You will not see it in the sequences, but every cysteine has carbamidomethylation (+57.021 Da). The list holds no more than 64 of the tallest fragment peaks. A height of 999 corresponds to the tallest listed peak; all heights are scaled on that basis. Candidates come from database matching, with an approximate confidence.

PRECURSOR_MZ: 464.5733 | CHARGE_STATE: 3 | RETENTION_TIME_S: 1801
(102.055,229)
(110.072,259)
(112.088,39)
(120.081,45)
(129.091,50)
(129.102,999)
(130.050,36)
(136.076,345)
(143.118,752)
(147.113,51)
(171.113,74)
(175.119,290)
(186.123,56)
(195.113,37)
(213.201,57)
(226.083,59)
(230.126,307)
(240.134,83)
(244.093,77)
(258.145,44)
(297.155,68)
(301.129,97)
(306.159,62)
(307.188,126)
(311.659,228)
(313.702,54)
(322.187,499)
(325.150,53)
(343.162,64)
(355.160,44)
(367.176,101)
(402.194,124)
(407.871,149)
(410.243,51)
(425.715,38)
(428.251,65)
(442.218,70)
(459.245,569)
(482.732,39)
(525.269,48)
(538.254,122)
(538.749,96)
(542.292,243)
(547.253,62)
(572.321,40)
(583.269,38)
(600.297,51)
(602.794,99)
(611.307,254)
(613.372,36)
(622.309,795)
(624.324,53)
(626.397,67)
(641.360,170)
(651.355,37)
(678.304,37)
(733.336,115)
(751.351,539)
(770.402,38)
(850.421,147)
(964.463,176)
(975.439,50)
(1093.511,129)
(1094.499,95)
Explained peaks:
| m/z | ion |
|---|---|
| 175.119 | y1 +R |
| 322.187 | y2 +F |
| 459.245 | y3 +H |
| 230.126 | y3²⁺ |
| 622.309 | y4 +Y |
| 311.659 | y4²⁺ |
| 751.351 | y5 +E |
| 850.421 | y6 +V |
| 425.715 | y6²⁺ |
| 964.463 | y7 +N |
| 482.732 | y7²⁺ |
| 1093.511 | y8 +E |
| 547.253 | y8²⁺ |
| 611.307 | y9²⁺ +K |
| 407.871 | y9³⁺ |
| 171.113 | b2 +GL |
| 428.251 | b4 +KE |
| 542.292 | b5 +N |
| 641.360 | b6 +V |
| 770.402 | b7 +E |
| 442.218 | y3-NH3 |
| 733.336 | y5-H2O |
| 367.176 | y5-H2O²⁺ |
| 538.254 | y8-H2O²⁺ |
| 602.794 | y9-NH3²⁺ |
| 410.243 | b4-H2O |
| 525.269 | b5-NH3 |
| 600.297 | b10-H2O²⁺ |
| 143.118 | a2 |
| 226.083 | int EN-H2O |
| 240.134 | int KE-H2O |
| 244.093 | int EN |
| 258.145 | int KE |
| 301.129 | int YH |
| 325.150 | int ENV-H2O |
| 343.162 | int ENV |
| 102.055 | immonium E |
| 110.072 | immonium H |
| 112.088 | immonium R-NH3 |
| 120.081 | immonium F |
| 136.076 | immonium Y |
Candidate sequences: {"GLKENVEYHFR": "high"}
Molecular formula: C63H94N18O18
Precursor error: -0.9 ppm
Bond coverage: 9 of 10
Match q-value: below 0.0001
Source protein: Titin (Ttn, A2ASS6)
Location: 32080-32090
Precursor neutral mass: 1390.698 Da
Residues the ladder does not order: G1-L2

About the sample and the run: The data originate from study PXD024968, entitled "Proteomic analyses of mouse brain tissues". This sample is of Mus musculus origin. Proteolysis: trypsin. These are HCD spectra acquired on Q Exactive HF.